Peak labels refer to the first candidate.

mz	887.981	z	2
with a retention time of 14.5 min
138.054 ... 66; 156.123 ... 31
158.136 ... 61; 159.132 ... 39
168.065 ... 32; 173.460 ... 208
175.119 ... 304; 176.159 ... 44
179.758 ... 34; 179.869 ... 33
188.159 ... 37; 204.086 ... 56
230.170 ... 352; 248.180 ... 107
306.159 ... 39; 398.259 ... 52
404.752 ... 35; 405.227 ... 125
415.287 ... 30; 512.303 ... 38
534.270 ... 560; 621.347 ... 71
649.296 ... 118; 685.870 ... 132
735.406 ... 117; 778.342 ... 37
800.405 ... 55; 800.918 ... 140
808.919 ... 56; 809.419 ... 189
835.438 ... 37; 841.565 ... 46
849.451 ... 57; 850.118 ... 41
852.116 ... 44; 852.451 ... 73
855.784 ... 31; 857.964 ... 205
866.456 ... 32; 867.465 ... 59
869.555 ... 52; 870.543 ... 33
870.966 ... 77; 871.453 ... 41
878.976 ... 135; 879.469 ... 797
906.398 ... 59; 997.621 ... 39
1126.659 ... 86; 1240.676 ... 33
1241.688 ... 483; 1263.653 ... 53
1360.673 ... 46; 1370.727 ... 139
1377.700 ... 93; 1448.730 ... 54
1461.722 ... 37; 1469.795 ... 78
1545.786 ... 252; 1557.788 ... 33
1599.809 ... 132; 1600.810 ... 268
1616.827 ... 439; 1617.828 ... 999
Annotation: 175.12 y1+, 230.17 intact tag, 306.16 y2+, 398.26 b2+, 405.23 y3+, 512.30 b3+, 534.27 y4+, 621.35 b7++, 649.30 y5+, 685.87 b8++, 735.41 b9++, 778.34 y6+, 800.92 b10++, 841.57 a4+, 869.56 b4+, 878.98 precursor-H2O++, 879.47 precursor-NH3++, 906.40 y7+, 997.62 b5+, 1126.66 b6+, 1241.69 b7+, 1263.65 y8+, 1360.67 y9-NH3+, 1370.73 b8+, 1377.70 y9+, 1448.73 y10+, 1469.80 b9+
Plausible peptides:
* (tmt)-PANK(tmt)QEDEVMR: 99%
Formula: C69[13C]8H129N19[15N]2O24S
Theoretical neutral mass: 1773.9449 Da
Intensity explained: 51%
Source protein: Actin-related protein 2/3 complex subunit 3 (ARPC3, O15145)
Location: 120-130

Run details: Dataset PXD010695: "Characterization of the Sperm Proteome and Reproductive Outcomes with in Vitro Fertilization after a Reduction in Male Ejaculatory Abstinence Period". Organism of origin: Homo sapiens. Cleavage enzyme: trypsin. Recorded with HCD fragmentation (instrument: Orbitrap Fusion).